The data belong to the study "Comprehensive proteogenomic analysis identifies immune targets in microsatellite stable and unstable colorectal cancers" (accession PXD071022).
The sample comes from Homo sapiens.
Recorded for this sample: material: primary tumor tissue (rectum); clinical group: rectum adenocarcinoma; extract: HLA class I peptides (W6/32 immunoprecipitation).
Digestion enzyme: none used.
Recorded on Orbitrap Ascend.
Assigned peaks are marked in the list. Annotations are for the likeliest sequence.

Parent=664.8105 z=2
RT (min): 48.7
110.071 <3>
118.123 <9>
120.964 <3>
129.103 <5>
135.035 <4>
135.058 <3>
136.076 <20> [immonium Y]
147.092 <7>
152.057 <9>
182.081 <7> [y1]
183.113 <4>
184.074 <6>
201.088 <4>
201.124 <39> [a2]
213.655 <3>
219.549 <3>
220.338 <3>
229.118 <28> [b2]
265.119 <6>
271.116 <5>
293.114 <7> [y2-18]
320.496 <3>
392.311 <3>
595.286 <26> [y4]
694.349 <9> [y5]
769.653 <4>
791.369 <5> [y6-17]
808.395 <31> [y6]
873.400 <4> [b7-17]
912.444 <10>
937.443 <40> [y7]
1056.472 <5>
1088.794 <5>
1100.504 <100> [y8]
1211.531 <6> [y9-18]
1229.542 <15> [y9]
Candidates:
1. VEYENVRQEY [99%]
PTMs: none
Molecular formula: C58H85N15O21
Error: +1.5 ppm
Share of listed intensity explained: 76%
Observed mass: 1327.606 Da